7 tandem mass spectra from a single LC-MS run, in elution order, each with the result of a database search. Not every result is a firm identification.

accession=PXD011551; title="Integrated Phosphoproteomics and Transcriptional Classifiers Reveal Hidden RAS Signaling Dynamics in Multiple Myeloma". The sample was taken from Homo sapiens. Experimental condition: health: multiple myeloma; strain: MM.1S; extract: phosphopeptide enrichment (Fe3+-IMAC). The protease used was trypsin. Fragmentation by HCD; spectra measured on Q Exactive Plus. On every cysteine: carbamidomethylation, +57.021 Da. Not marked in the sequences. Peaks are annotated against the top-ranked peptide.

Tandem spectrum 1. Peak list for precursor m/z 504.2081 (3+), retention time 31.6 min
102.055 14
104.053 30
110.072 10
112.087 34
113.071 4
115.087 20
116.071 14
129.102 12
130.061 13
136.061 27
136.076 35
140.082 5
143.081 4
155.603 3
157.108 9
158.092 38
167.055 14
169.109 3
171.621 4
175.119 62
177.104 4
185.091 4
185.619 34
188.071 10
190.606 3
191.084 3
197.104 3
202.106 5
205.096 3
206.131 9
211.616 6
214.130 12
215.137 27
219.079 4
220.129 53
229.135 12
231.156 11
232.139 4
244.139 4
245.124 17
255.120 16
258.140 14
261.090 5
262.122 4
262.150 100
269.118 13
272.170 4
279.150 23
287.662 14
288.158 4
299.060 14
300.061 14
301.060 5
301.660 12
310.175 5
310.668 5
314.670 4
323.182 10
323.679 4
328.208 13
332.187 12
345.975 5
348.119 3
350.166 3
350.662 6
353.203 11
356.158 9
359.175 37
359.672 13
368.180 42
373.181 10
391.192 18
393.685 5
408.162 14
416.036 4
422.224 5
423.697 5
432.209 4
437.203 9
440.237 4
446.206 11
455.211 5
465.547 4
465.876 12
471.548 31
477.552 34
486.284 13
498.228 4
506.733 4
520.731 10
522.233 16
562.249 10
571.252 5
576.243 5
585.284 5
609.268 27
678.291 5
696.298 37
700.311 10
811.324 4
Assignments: {"Imm-E": 102.055, "Imm-M": 104.053, "Imm-R-NH3": 112.087, "Imm-Y": 136.076, "y1-H2O": 157.108, "y1-NH3": 158.092, "y1": 175.119, "b3-NH3 2+": 177.104, "b3 2+": 185.619, "int. SM-CO": 191.084, "b2-NH3": 197.104, "b2": 214.130, "int. SM": 219.079, "b4-H3PO4 2+": 220.129, "y2-H2O": 244.139, "y2-NH3": 245.124, "int. ME": 261.090, "y2": 262.150, "b4 2+": 269.118, "b5-H3PO4 2+": 301.660, "b3-NH3": 353.203, "b6-H3PO4 2+": 359.175, "y3-H2O": 373.181, "y3": 391.192, "b6 2+": 408.162, "b8-H3PO4 2+": 446.206, "prec-H3PO4 3+": 471.548, "y4": 522.233, "b10-H3PO4 2+": 576.243, "y5": 609.268, "y6-H2O": 678.291, "y6": 696.298, "y7": 811.324}
Likeliest peptide: RGRS[Phospho]YDSSMESR (99%)
Calculated mass: 1509.6032 Da
Error: -0.5 ppm
Bonds covered: 10 of 11
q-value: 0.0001

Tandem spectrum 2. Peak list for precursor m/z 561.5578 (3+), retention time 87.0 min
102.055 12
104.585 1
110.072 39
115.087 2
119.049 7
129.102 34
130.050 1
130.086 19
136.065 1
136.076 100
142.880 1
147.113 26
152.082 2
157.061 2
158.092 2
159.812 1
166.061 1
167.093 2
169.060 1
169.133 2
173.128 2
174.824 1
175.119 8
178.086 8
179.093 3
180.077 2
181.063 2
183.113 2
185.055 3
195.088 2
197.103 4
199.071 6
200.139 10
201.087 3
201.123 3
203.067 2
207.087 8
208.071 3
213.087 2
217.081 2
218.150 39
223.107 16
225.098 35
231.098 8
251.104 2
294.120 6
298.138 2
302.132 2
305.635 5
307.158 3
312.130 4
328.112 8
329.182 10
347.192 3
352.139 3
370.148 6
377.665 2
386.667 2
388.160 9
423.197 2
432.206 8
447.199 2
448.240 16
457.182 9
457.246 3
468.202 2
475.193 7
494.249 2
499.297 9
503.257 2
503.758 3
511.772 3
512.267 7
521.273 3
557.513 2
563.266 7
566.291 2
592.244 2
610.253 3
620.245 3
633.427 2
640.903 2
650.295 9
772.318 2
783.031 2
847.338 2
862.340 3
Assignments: {"Imm-E": 102.055, "Imm-H": 110.072, "y1-H2O": 129.102, "y1-NH3": 130.086, "Imm-Y": 136.076, "y1": 147.113, "int. DS-H2O": 185.055, "int. SH-CO": 197.103, "int. DT-H2O": 199.071, "y2-H2O": 200.139, "int. EA": 201.087, "y2-NH3": 201.123, "int. DS": 203.067, "int. SH-H2O": 207.087, "int. TE-H2O": 213.087, "int. DT": 217.081, "y2": 218.150, "a2": 223.107, "int. SH": 225.098, "int. TE": 231.098, "b2": 251.104, "int. SHS-H2O": 294.120, "int. TEA": 302.132, "int. SHS": 312.130, "y3-H2O": 329.182, "y3": 347.192, "b3-H2O": 370.148, "b3": 388.160, "a4": 447.199, "y4": 448.240, "b4-H2O": 457.182, "b8-H3PO4 2+": 468.202, "b4": 475.193, "y5": 563.266, "b5-H2O": 620.245, "y6": 650.295}
Likeliest peptide: YSHSYLS[Phospho]DSDTEAK (95%)
Calculated mass: 1681.6509 Da
Error: +0.4 ppm
Bonds covered: 9 of 13

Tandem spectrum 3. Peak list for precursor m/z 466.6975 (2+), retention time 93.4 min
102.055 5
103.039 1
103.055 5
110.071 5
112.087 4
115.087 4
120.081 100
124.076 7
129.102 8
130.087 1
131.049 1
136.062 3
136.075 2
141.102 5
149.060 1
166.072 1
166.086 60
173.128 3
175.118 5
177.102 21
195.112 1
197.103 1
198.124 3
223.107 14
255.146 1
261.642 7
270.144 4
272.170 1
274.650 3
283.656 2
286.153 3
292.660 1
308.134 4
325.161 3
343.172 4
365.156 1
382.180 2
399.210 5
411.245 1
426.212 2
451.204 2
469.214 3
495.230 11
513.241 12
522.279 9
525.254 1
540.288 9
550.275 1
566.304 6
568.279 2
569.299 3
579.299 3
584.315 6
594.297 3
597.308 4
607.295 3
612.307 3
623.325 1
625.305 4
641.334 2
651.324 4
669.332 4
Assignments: {"a1": 102.055, "Imm-R-NH3": 112.087, "Imm-F": 120.081, "y1": 166.086, "y2": 223.107, "b3-H2O": 325.161, "b3": 343.172, "y6-NH3 2+": 365.156, "b4-H2O": 426.212, "b5-H3PO4": 513.241, "b6-H3PO4": 612.307, "b7-H3PO4": 669.332}
Likeliest peptide: EGRTS[Phospho]VGF (55%); alternatively EGRT[Phospho]SVGF (45%)

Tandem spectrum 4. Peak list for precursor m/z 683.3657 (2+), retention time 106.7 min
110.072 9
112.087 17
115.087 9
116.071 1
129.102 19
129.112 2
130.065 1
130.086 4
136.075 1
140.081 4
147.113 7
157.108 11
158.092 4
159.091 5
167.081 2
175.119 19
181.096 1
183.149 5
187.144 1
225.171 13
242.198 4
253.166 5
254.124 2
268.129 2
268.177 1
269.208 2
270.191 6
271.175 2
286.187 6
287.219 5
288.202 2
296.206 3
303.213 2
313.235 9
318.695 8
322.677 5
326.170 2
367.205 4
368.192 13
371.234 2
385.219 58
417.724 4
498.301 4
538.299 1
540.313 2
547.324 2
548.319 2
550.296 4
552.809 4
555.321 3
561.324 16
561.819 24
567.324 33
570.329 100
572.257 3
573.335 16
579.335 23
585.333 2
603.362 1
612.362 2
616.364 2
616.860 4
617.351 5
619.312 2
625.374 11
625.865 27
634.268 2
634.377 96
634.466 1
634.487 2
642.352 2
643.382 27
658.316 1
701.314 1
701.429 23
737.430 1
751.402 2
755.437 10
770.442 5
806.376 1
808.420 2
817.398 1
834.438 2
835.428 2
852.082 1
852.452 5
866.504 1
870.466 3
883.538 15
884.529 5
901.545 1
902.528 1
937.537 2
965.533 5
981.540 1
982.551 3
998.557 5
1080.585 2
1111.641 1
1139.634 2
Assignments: {"Imm-R-NH3": 112.087, "y1-H2O": 129.102, "a1": 129.112, "y1-NH3": 130.086, "y1": 147.113, "a2": 242.198, "b2-NH3": 253.166, "b2": 270.191, "y2-NH3": 286.187, "y2": 303.213, "b3-H2O": 367.205, "b3-NH3": 368.192, "b3": 385.219, "b4": 498.301, "int. PSTLR": 555.321, "b10-H3PO4 2+": 561.324, "b5-H3PO4": 567.324, "prec-H3PO4 2+": 634.377, "y6": 701.429, "b7-H3PO4": 751.402, "b8-H3PO4": 852.452, "y8-H3PO4": 883.538, "b9-H3PO4": 965.533, "y9-H3PO4": 998.557, "y10-H3PO4": 1111.641}
Likeliest peptide: RIDIS[Phospho]PSTLRK (90%); alternatively RIDISPS[Phospho]TLRK (5%)
Calculated mass: 1364.7177 Da
Error: -0.6 ppm
Bonds covered: 6 of 10

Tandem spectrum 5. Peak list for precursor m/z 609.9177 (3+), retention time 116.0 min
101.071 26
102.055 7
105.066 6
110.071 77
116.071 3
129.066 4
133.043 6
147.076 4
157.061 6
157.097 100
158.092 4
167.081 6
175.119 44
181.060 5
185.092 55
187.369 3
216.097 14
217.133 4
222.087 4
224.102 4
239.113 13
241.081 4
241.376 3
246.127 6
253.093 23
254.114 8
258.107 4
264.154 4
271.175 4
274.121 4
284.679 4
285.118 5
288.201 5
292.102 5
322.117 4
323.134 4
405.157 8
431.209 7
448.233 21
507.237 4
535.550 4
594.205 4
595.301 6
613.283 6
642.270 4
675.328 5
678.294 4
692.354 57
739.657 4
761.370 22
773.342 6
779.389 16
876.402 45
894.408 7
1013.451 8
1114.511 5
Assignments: {"Imm-Q": 101.071, "Imm-E": 102.055, "Imm-H": 110.071, "Imm-C(cam)": 133.043, "a2": 157.097, "y1-NH3": 158.092, "b2-H2O": 167.081, "y1": 175.119, "b2": 185.092, "int. SQ": 216.097, "int. TH": 239.113, "int. CL-CO": 246.127, "int. HD": 253.093, "b3-H2O": 254.114, "int. QE": 258.107, "y2-NH3": 271.175, "int. CL": 274.121, "y2": 288.201, "int. PFC": 405.157, "y3-NH3": 431.209, "y3": 448.233, "y8-H3PO4 2+": 507.237, "y4": 595.301, "y5-NH3": 675.328, "y5": 692.354, "y6-H3PO4": 761.370, "y13-H3PO4 2+": 773.342, "y7-H3PO4": 876.402, "y8-H3PO4": 1013.451, "y9-H3PO4": 1114.511}
Likeliest peptide: SPSSQETHDS[Phospho]PFCLR (98%)
Calculated mass: 1826.7295 Da
Error: +1.0 ppm
Bonds covered: 6 of 14

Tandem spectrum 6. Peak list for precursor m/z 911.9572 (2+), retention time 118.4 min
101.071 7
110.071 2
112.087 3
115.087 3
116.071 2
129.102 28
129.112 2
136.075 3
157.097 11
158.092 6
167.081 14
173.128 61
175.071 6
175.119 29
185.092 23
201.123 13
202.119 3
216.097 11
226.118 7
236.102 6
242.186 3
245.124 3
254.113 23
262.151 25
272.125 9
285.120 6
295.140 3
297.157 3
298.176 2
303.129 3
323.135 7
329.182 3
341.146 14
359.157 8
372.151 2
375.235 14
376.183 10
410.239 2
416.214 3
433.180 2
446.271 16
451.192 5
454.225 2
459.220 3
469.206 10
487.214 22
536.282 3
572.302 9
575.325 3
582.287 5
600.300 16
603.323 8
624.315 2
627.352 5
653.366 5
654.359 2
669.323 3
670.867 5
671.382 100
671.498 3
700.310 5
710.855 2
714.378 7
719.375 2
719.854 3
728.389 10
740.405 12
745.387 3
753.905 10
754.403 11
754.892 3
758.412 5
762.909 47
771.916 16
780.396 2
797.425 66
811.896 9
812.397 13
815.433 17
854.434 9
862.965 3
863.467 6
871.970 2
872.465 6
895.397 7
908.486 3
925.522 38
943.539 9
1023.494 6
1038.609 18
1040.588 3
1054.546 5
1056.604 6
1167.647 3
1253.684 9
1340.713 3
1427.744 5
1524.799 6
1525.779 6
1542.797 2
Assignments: {"Imm-Q": 101.071, "Imm-R-NH3": 112.087, "Imm-R": 129.112, "int. PS-CO": 157.097, "y1-NH3": 158.092, "int. PS-H2O": 167.081, "a2": 173.128, "int. SS": 175.071, "y1": 175.119, "int. PS": 185.092, "b2": 201.123, "int. SQ": 216.097, "int. PQ": 226.118, "int. LK": 242.186, "y2-NH3": 245.124, "int. PSS-H2O": 254.113, "y2": 262.151, "int. PSS": 272.125, "int. SSQ-H2O": 285.120, "int. PQA": 297.157, "b3": 298.176, "int. SSQ": 303.129, "int. SQL": 329.182, "int. PSSS": 359.157, "y3": 375.235, "int. PQAI": 410.239, "int. SSQL": 416.214, "y4": 446.271, "b5-H2O": 454.225, "int. PSSSQ": 487.214, "int. PSSSQL": 600.300, "y11-NH3 2+": 624.315, "y12-H3PO4 2+": 627.352, "y6-H2O": 653.366, "y6-NH3": 654.359, "b7-H2O": 669.323, "y13-H3PO4 2+": 670.867, "y6": 671.382, "y13-H2O 2+": 710.855, "y14-H3PO4 2+": 714.378, "y13 2+": 719.854, "y7-H3PO4": 740.405, "y15-H3PO4 2+": 762.909, "y8-H3PO4": 797.425, "y15 2+": 811.896, "y15 2+ iso1": 812.397, "prec-H3PO4 2+": 862.965, "y8": 895.397, "y9-H3PO4": 925.522, "y9": 1023.494, "y10-H3PO4": 1038.609, "b11-H3PO4": 1054.546, "y12-H3PO4": 1253.684, "y13-H3PO4": 1340.713, "y14-H3PO4": 1427.744, "y15-H3PO4": 1524.799}
Likeliest peptide: SLPSSSQLKGS[Phospho]PQAISR (99%)
Calculated mass: 1821.8986 Da
Error: +0.7 ppm
Bonds covered: 10 of 16

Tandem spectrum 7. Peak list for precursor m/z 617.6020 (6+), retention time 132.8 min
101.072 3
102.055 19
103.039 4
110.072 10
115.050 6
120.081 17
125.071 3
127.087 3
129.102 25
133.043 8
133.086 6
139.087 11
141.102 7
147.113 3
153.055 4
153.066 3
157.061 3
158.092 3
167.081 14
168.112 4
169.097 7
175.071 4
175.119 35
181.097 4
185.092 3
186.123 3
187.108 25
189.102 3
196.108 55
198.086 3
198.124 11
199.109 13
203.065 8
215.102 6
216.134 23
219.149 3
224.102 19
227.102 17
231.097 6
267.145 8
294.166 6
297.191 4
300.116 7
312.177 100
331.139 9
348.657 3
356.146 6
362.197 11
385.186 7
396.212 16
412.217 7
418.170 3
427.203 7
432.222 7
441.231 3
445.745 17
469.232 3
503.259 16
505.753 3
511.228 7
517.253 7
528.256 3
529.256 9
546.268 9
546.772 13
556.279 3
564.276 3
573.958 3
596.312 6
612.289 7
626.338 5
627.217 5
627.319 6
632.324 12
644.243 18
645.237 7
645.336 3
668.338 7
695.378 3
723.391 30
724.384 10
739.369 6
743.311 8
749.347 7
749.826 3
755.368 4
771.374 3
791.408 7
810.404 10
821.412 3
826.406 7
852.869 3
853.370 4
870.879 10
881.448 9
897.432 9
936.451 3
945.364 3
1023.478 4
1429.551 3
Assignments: {"Imm-E": 102.055, "Imm-H": 110.072, "Imm-F": 120.081, "Imm-C(cam)": 133.043, "y1-NH3": 158.092, "y1": 175.119, "b2-H2O": 198.124, "b2-NH3": 199.109, "b2": 216.134, "y2-H2O": 294.166, "int. PAK": 297.191, "y2": 312.177, "int. PEE": 356.146, "y6 2+": 362.197, "int. PAKD": 412.217, "y3": 427.203, "b4-H3PO4": 432.222, "y8 2+": 441.231, "y9 2+": 505.753, "b5-H3PO4": 546.268, "y10 2+": 556.279, "y5": 626.338, "b5-NH3": 627.217, "b5": 644.243, "b6-H3PO4": 645.336, "y6": 723.391, "b6": 743.311, "b13 2+": 749.347, "y16 2+": 870.879, "y8": 881.448, "b8": 945.364}
Likeliest peptide: KSS[Phospho]FNVSDVARPEAAGS[Phospho]PPEEGGCTEGTPAKDHR (70%); alternatively KS[Phospho]SFNVSDVARPEAAGS[Phospho]PPEEGGCTEGTPAKDHR (15%)